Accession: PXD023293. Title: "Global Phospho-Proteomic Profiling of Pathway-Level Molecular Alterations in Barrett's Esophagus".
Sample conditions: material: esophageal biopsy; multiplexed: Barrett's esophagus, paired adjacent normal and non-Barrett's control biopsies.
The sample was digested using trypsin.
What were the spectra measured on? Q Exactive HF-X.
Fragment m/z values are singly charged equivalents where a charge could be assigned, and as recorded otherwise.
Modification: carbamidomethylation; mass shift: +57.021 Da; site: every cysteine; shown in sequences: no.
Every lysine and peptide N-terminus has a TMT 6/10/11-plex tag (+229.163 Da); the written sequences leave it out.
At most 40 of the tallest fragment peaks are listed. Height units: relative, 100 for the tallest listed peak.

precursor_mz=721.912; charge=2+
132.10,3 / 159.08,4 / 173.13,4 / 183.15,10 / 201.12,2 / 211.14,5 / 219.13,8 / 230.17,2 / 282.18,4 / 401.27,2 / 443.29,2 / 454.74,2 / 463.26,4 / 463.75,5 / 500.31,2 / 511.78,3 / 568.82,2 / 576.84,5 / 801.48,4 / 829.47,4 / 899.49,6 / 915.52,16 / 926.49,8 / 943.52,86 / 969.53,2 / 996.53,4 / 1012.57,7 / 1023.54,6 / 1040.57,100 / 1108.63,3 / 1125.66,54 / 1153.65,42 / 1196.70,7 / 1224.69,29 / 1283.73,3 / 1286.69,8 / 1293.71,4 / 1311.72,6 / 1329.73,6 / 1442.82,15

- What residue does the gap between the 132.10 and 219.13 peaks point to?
  Spacing 87.03 -> serine (S), residue mass 87.03.

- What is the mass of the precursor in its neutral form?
  1441.809 Da, the result of (m/z minus 1.00728) times 2.

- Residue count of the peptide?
  The peptide has 12 residues.

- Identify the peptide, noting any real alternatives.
  GRPTSTNPIASI
Certainty: 99%

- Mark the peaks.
  1040.57 -> b8 | 943.52 -> b7 | 1125.66 -> a9 | 1153.65 -> b9 | 1224.69 -> b10 | 915.52 -> a7 | 1442.82 -> parent | 183.15 -> internal PI-CO | 926.49 -> b7-NH3 | 219.13 -> y2 | 1012.57 -> a8 | 1196.70 -> a10 | 1311.72 -> b11 | 1023.54 -> b8-NH3 | 211.14 -> internal PI | 463.75 -> b7-NH3++ | 1293.71 -> b11-H2O | 829.47 -> b6 | 801.48 -> a6 | 282.18 -> internal PIA | 463.26 -> b7-H2O++ | 159.08 -> internal AS | 132.10 -> y1 | 1283.73 -> a11 | 511.78 -> b8-H2O++ | 443.29 -> b2 | 500.31 -> y5 | 568.82 -> b9-NH3++ | 230.17 -> whole tag | 201.12 -> y2-H2O

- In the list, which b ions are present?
  b2, b6, b7, b8, b9, b10 and b11.

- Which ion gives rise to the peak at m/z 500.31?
  Peak at m/z 500.31, assigned y5: the last 5 residues (PIASI), charge 1+.

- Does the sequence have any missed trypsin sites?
  No missed sites.